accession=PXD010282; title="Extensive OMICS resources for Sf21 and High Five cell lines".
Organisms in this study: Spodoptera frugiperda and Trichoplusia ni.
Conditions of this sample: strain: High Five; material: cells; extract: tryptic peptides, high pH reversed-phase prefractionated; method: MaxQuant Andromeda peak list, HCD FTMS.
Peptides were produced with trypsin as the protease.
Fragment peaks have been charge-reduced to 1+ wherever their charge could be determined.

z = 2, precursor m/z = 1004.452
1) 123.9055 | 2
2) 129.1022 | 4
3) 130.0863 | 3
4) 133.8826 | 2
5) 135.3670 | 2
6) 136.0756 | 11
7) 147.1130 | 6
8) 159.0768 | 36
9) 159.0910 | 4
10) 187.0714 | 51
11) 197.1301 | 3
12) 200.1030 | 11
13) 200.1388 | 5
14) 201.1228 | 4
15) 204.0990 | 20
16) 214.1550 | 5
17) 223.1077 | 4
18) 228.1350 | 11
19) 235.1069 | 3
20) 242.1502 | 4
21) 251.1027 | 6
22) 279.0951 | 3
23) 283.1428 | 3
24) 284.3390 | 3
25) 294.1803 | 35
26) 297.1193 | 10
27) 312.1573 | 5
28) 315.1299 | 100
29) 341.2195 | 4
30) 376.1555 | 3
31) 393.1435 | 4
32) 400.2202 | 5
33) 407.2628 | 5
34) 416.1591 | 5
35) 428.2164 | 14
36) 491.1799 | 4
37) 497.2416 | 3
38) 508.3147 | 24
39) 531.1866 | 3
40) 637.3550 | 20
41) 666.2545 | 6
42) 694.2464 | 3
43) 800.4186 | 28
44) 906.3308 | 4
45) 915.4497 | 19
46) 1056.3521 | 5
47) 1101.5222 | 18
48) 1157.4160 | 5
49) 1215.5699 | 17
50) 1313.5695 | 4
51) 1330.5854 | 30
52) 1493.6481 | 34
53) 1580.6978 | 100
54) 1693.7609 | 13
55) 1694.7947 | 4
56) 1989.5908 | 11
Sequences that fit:
* DAQISYDNWDYETIFK, 0.99
Mods: none | Formula: C92H126N20O31 | Bonds covered: 14 of 15 | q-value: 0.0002 | Precursor neutral mass: 2006.889 Da | Stretches of unproven order: D1-A2
Fragment ions: b3 at 315.1299; y12 at 1580.6978; b2 at 187.0714; a2 at 159.0768; y2 at 294.1803; y11 at 1493.6481; y10 at 1330.5854; y6 at 800.4186; y4 at 508.3147; y5 at 637.3550; y7 at 915.4497; y8 at 1101.5222; y9 at 1215.5699; b4 at 428.2164; y13 at 1693.7609; immonium Y at 136.0756; internal-AQ at 200.1030; b3-H2O at 297.1193; y1 at 147.1130; internal-SY at 251.1027; internal-QI-CO at 214.1550; y3 at 407.2628; internal-DNW at 416.1591; a4 at 400.2202; internal-QI at 242.1502; internal-SY-CO at 223.1077; internal-YDN at 393.1435; y10-NH3 at 1313.5695; internal-IS at 201.1228; y1-H2O at 129.1022; immonium W at 159.0910; internal-DNWD at 531.1866; b5-H2O at 497.2416; y1-NH3 at 130.0863; internal-YD at 279.0951